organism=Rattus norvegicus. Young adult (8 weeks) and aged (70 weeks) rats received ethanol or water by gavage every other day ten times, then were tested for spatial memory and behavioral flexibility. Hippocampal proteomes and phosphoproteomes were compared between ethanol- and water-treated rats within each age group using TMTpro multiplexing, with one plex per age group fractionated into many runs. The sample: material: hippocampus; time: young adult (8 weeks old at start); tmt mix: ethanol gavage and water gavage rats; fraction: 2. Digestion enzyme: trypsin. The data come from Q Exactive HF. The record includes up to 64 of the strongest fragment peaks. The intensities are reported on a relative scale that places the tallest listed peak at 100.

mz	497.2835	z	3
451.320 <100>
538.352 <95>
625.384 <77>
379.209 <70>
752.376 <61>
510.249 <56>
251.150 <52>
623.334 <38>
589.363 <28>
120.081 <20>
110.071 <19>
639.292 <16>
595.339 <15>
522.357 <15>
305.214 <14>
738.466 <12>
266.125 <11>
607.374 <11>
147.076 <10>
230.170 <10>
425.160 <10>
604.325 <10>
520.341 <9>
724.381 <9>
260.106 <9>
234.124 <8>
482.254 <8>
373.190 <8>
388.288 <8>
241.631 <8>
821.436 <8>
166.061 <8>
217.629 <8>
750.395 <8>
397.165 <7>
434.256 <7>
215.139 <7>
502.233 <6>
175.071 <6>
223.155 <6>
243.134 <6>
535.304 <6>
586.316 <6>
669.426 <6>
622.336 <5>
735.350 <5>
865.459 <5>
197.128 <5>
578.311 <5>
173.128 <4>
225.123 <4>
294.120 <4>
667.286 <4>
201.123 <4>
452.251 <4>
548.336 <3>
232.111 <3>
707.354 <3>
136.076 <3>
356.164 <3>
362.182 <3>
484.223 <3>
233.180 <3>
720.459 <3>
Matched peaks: 451.320 y(1) +K[TMTpro], 538.352 y(2) +S, 625.384 y(3) +S, 738.466 y(4) +L, 434.256 y(5)²⁺ +E, 251.150 b(2) +LH, 379.209 b(3) +Q, 510.249 b(4) +M, 623.334 b(5) +I, 752.376 b(6) +E, 865.459 b(7) +L, 520.341 y(2)-H2O, 607.374 y(3)-H2O, 720.459 y(4)-H2O, 362.182 b(3)-NH3, 735.350 b(6)-NH3, 223.155 a(2), 482.254 a(4), 595.339 a(5), 724.381 a(6), 147.076 int SS-CO, 173.128 int LS-CO, 175.071 int SS, 201.123 int LS, 215.139 int IE-CO, 225.123 int IE-H2O, 232.111 int QM-CO, 243.134 int IE, 260.106 int QM, 266.125 int HQ, 373.190 int QMI, 397.165 int HQM, 502.233 int QMIE, 110.071 Imm-H, 305.214 whole tag
Rank 1: LHQMIELSSK[TMTpro]
Probability: 0.99
Competing matches: none
Mods: a TMTpro tag on K10 | Formula: C59[13C]7H113N15[15N]2O19S | Calculated mass: 1488.8295 Da | Share of listed intensity explained: 77% | Bond coverage: 8 of 9 | Organism: Rattus norvegicus | Measured neutral mass: 1488.829 Da | Order taken from the database: L1-H2